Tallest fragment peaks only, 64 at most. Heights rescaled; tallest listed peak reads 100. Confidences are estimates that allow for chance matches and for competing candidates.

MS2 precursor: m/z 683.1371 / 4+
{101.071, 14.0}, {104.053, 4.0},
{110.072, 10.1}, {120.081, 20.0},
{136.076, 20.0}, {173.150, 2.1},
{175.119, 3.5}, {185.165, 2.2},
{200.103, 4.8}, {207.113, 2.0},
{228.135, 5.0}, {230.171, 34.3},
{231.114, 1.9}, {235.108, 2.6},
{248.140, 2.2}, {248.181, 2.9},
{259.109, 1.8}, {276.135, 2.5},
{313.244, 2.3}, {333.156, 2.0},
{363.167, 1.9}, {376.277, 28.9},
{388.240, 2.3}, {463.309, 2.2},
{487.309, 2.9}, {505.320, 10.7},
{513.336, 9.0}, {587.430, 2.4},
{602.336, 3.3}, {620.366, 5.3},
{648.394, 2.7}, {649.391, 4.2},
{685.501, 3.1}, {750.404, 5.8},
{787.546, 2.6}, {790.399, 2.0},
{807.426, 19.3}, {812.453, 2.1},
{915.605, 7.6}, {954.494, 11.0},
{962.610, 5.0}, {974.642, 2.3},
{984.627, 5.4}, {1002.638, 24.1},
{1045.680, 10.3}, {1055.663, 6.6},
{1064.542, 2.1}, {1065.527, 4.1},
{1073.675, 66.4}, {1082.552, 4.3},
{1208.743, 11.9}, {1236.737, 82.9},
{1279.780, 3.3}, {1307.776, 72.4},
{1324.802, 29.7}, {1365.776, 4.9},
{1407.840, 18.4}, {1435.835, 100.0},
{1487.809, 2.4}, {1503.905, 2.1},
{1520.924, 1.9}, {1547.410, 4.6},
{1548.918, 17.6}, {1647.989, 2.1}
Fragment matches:
m/z 376.277: y1
m/z 505.320: y2
m/z 750.404: y4
m/z 807.426: y5
m/z 954.494: y6
m/z 1082.552: y7
m/z 587.430: b1
m/z 787.546: b3
m/z 915.605: b4
m/z 1002.638: b5
m/z 1073.675: b6
m/z 1236.737: b7
m/z 1307.776: b8
m/z 1435.835: b9
m/z 1548.918: b10
m/z 1647.989: b11
m/z 487.309: y2-H2O
m/z 602.336: y3-NH3
m/z 790.399: y5-NH3
m/z 1064.542: y7-H2O
m/z 1065.527: y7-NH3
m/z 984.627: b5-H2O
m/z 1055.663: b6-H2O
m/z 974.642: a5
m/z 1045.680: a6
m/z 1208.743: a7
m/z 1279.780: a8
m/z 1407.840: a9
m/z 1520.924: a10
m/z 200.103: internal AQ
m/z 207.113: internal AY-CO
m/z 228.135: internal VQ
m/z 235.108: internal AY
m/z 248.140: internal QF-CO
m/z 276.135: internal QF
m/z 333.156: internal QFG
m/z 363.167: internal YAQ
m/z 101.071: immonium Q
m/z 104.053: immonium M
m/z 120.081: immonium F
m/z 136.076: immonium Y
m/z 230.171: cleaved tag
Assignment: (+229.16)-K(+229.16)VTQSAYAQIVQFGMNEK(+229.16)
ID confidence: secure, 99%
Competing matches: none
Molecular formula: C114[13C]12H204N27[15N]3O34S; Precursor mass error: +0.1 ppm; Matched intensity: 86%; Bond coverage: 15 of 17; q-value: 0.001; Protein match: Mitochondrial inner membrane m-AAA protease component AFG3L2 (AFG3L2, Q9Y4W6); Protein positions: 652-669

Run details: Taxonomy: Homo sapiens. Sample conditions: strain: iPSC line with NKX2-1 GFP and SFTPC tdTomato reporters; material: iPSC-derived alveolar epithelial type 2 cells; genotype: doxycycline-inducible KRAS G12D in AAVS1; extract: whole proteome; tmt mix: doxycycline vs vehicle. The proteins underwent trypsin digestion. Mass spectrometer: Q Exactive HF-X. Note that fragments of known charge are reported as if singly charged.